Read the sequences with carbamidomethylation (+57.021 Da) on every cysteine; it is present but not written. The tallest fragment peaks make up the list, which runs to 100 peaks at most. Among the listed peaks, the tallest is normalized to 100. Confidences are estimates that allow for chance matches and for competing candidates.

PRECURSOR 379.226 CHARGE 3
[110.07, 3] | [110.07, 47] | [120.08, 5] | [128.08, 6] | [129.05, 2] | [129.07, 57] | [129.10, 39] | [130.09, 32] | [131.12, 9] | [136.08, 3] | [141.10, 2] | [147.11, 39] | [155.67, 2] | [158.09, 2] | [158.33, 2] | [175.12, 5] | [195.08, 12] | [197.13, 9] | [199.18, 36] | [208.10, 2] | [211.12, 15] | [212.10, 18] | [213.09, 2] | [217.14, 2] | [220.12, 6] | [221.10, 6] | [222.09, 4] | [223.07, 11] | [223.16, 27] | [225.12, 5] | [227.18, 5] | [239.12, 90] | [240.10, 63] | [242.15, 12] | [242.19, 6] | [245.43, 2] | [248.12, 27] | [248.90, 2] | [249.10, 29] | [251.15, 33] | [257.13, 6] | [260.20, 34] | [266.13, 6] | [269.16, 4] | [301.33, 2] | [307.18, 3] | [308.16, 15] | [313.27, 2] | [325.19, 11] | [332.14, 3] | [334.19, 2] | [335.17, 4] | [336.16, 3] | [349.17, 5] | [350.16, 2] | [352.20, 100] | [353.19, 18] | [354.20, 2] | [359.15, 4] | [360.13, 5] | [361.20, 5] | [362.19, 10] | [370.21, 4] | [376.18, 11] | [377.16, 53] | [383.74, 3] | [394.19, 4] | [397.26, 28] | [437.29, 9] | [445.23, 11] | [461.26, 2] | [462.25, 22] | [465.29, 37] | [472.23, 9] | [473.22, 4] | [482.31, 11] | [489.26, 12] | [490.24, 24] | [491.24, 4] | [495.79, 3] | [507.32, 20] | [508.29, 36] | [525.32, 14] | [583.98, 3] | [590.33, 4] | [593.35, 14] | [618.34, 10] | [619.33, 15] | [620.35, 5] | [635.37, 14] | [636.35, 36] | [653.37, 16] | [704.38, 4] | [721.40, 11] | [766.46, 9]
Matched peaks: 110.07 is imm H, 129.10 is y1-H2O, 130.09 is y1-NH3, 147.11 is y1, 199.18 is internal LL-CO, 223.16 is internal HI-CO, 227.18 is internal LL, 239.12 is b2-H2O, 240.10 is b2-NH3, 242.15 is internal QL, 242.19 is y2-H2O, 251.15 is internal HI, 257.13 is b2, 260.20 is y2, 266.13 is internal QH, 352.20 is b3-H2O, 370.21 is b3, 383.74 is y6++, 394.19 is internal QQH, 397.26 is y3, 465.29 is b4-H2O, 495.79 is y8-NH3++, 508.29 is y4-NH3, 525.32 is y4, 593.35 is b5-H2O, 636.35 is y5-NH3, 653.37 is y5, 721.40 is b6-H2O, 766.46 is y6
Suggested sequence: QQLLQQHIK, very strong, 99%
Elemental formula: C50H86N16O14
Share of listed intensity explained: 57%
Cleavages seen: 7 of 8
Species: Homo sapiens
Stretches of unproven order: none

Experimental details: The sample was prepared from Homo sapiens. Proteolysis was carried out with trypsin. Fragmentation technique: HCD.